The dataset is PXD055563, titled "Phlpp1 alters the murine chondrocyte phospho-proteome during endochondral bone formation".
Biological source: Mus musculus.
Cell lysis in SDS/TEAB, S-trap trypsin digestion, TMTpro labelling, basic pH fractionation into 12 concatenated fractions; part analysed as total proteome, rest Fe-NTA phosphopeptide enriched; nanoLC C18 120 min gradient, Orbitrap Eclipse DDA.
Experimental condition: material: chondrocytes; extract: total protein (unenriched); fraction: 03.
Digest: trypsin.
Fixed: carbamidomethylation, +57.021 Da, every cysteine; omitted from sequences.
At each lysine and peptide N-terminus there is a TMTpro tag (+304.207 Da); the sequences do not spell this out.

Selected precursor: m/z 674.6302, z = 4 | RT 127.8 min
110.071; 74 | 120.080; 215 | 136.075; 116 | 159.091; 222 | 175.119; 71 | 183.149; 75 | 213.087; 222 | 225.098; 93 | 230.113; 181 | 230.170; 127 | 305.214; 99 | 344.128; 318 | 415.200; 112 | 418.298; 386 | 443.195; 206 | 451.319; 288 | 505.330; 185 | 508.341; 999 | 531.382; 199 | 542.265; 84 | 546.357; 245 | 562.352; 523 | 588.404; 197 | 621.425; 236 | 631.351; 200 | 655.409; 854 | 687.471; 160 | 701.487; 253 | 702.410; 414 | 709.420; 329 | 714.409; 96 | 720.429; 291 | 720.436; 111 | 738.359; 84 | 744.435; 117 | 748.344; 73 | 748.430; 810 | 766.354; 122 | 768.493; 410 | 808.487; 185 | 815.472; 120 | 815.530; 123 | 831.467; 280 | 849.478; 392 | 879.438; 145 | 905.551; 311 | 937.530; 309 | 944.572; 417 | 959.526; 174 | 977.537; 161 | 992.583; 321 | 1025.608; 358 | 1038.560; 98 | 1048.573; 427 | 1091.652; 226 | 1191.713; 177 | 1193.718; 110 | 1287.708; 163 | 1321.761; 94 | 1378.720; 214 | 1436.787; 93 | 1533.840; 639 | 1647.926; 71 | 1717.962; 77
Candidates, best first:
* GIAYVEFVDVSSVPLAIGLTGQR, 90%
Monoisotopic mass: 2694.4917 Da; Error: -0.0 ppm; Explained intensity: 15%; Source protein: RNA-binding protein 39 (Rbm39, Q8VH51); Location: 195-217; Taxon: Mus musculus; Neutral mass: 2694.492 Da
Annotation: 1025.608 (y10); 709.420 (b4); 937.530 (b6); 546.357 (b3); 120.080 (imm(F)); 631.351 (y6); 808.487 (b5); 815.472 (y8); 744.435 (y7); 136.075 (imm(Y)); 305.214 (whole tag); 175.119 (y1)
Probable co-eluting peptide: ISGWTQALPDMVVSHLFGK (4+, m/z 674.38): 451.319 (y1); 505.330 (b2); 508.341 (y2); 562.352 (b3); 655.409 (y3); 748.430 (b4); 768.493 (y4); 849.478 (b5); 905.551 (y5); 977.537 (b6); 992.583 (y6); 1048.573 (b7); 1091.652 (y7); 1321.761 (y9); 1436.787 (y10); 1533.840 (y11); 1717.962 (y13)